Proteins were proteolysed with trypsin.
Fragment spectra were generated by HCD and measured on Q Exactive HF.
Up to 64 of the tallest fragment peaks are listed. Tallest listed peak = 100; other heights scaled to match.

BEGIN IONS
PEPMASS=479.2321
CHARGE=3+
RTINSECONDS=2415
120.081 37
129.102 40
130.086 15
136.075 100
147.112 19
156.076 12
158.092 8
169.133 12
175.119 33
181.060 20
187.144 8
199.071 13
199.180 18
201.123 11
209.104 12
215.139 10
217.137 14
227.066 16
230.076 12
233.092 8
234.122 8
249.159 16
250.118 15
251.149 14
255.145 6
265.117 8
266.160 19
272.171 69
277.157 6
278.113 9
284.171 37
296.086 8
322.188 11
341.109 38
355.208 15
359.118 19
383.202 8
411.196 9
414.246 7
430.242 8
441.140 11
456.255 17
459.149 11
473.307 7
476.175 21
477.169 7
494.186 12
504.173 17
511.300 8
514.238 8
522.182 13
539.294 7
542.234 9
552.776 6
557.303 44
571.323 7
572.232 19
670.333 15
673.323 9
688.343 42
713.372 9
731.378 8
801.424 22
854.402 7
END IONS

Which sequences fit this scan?
EDNYIIMTTAHK (very high, 99%)

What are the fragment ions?
129.102 -> y1-H2O | 130.086 -> y1-NH3 | 136.075 -> Y immonium | 147.112 -> y1 | 209.104 -> internal-AH | 227.066 -> b2-H2O | 230.076 -> internal-DN | 250.118 -> internal-NY-CO | 266.160 -> y2-H2O | 278.113 -> internal-NY | 284.171 -> y2 | 341.109 -> b3-H2O | 355.208 -> y3 | 359.118 -> b3 | 411.196 -> internal-TTAH | 456.255 -> y4 | 494.186 -> a4 | 504.173 -> b4-H2O | 522.182 -> b4 | 539.294 -> y9^2 | 557.303 -> y5 | 670.333 -> y6-H2O | 688.343 -> y6 | 801.424 -> y7

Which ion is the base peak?
m/z 136.075 is Y immonium: the immonium ion of tyrosine.

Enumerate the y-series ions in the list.
y1, y2, y3, y4, y5, y6, y7 and y9.

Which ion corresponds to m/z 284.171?
m/z 284.171 is identified as y2, representing the last 2 residues (HK), charge 1+.

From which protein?
Endoplasmic reticulum lectin 1 (Erlec1, Q8VEH8), residues 63 to 74.